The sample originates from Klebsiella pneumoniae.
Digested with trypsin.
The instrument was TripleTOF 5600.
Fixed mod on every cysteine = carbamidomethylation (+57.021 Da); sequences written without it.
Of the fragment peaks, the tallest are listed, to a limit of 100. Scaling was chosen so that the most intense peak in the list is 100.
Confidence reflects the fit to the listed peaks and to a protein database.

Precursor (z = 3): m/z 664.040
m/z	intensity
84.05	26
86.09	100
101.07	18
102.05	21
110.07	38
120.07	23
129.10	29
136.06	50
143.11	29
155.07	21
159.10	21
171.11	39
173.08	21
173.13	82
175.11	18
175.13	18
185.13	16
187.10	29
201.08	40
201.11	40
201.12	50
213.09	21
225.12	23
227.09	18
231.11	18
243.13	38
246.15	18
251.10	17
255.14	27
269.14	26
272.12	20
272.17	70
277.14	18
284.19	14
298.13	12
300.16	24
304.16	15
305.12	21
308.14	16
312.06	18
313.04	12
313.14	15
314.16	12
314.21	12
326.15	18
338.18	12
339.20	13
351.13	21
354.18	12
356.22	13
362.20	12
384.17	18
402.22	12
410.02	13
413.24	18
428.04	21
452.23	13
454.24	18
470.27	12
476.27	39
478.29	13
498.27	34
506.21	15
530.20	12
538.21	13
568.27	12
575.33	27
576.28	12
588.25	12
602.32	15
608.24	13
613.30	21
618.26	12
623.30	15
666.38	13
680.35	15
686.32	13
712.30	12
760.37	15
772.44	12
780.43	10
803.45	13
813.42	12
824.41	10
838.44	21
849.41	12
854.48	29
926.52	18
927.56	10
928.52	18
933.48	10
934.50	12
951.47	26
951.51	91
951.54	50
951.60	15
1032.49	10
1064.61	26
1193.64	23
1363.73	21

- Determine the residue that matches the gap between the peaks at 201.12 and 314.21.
  The gap amounts to 113.09; the matching residue is leucine or isoleucine (L/I) at residue mass 113.08.

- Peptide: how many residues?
  19 residues long.

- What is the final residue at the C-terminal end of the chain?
  Arginine, written R.

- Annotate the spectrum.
  272.17 is y2 +PR, 201.11 is y3++ +E, 498.27 is y4 +P, 951.51 is y9, 1193.64 is y11 +EL, 1363.73 is y13 +GL, 201.12 is b2 +TV, 314.21 is b3 +L, 926.52 is b9, 933.48 is y9-H2O, 666.38 is b7-H2O, 173.13 is a2, 356.22 is internal-LEL, 413.24 is internal-VLAE, 454.24 is internal-PGGNK

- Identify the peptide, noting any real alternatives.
  1. TVLAELGLELPGGNKPEPR, probability 99%

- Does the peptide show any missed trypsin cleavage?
  There are none.

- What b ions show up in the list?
  b2, b3 and b9.

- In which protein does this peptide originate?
  Ribonuclease R (rnr, A0AB74GL03), residues 499 to 517 (not unique: other genes encoding it, 2).